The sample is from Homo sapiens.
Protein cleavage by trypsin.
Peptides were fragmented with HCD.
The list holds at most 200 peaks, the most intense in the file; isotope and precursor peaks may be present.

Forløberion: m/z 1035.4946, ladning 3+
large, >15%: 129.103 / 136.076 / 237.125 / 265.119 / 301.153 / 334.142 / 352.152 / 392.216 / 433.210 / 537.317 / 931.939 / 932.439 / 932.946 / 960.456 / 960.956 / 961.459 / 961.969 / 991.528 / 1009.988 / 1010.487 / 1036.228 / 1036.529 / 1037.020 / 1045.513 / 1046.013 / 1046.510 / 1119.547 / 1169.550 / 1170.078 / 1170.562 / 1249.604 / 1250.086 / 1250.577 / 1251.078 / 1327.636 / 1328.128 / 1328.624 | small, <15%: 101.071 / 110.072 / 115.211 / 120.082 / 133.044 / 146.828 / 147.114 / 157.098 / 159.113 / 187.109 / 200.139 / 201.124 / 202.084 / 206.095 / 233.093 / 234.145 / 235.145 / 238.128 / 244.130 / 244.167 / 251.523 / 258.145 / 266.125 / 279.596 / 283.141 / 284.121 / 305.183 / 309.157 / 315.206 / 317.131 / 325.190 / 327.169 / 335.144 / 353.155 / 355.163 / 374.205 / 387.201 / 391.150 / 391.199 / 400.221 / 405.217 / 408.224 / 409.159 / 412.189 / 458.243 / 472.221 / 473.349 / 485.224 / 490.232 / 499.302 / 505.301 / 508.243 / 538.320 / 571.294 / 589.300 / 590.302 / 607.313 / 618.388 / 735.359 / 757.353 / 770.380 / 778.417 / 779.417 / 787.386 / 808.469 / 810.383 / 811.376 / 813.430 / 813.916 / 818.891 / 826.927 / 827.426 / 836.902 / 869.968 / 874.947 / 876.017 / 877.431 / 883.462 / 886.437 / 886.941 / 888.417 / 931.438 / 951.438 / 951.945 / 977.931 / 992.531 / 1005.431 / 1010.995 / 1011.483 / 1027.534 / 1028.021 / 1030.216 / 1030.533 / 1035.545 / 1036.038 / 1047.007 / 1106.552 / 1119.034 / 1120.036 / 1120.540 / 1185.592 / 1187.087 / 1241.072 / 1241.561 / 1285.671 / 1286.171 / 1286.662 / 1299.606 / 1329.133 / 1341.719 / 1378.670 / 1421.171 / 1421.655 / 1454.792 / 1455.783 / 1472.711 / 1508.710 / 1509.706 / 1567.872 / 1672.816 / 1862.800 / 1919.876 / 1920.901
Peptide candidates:
  TYSVGVC[Carbamidomethyl]TFAVGPEQGGC[Carbamidomethyl]KDGGVC[Carbamidomethyl]LLSGTK: firm
Monoisotopic mass: 3103.4413 Da
Precursor mass error: +6.7 ppm
Explained intensity: 60%
Bonds covered: 21 of 29
Protein: Cation-independent mannose-6-phosphate receptor (IGF2R, P11717)
Protein positions: 1833-1862
Taxon: Homo sapiens
Stretches of unproven order: T1-Y2, P13-E14, G16-K19, G21-V23, G28-T29
Ions assigned:
ion	m/z
immonium Q	101.071
immonium F	120.082
y1-H2O	129.103
immonium C(cam)	133.044
immonium Y	136.076
y1	147.114
internal VG	157.098
internal SV-CO	159.113
internal SV	187.109
internal LS	201.124
a2	237.125
a2 isotope	238.128
internal KD	244.130
internal LSG	258.145
b2	265.119
b2 isotope	266.125
internal KDG	301.153
y3	305.183
internal GVC[Carbamidomethyl]	317.131
internal AVGP	325.190
b3-H2O	334.142
b3-H2O isotope	335.144
b3	352.152
b3 isotope	353.155
internal PEQ	355.163
y4-H2O	374.205
y4	392.216
internal C[Carbamidomethyl]TF	409.159
b4-H2O	433.210
b5-H2O	490.232
y5	505.301
b5	508.243
b6-H2O	589.300
b6-H2O isotope	590.302
b6	607.313
y6	618.388
y7	778.417
y7 isotope	779.417
y16-NH3 2+	810.383
y16 2+	818.891
y18 2+	931.939
y18 2+ isotope	932.439
y18 2+ 2nd isotope	932.946
y19-H2O 2+	951.438
y19-NH3 2+	951.945
y19 2+	960.456
y19 2+ isotope	960.956
y19 2+ 2nd isotope	961.459
y19 2+ 3rd isotope	961.969
y10	991.528
y10 isotope	992.531
y20 2+	1009.988
y20 2+ isotope	1010.487
y20 2+ 2nd isotope	1010.995
y21 2+	1045.513
y21 2+ isotope	1046.013
y21 2+ 2nd isotope	1046.510
y21 2+ 3rd isotope	1047.007
y11	1106.552
y22 2+	1119.034
y23 2+	1169.550
y24-NH3 2+	1241.072
y26 2+	1327.636
y26 2+ isotope	1328.128
y26 2+ 2nd isotope	1328.624
y26 2+ 3rd isotope	1329.133
y15	1508.710
y15 isotope	1509.706
y19	1919.876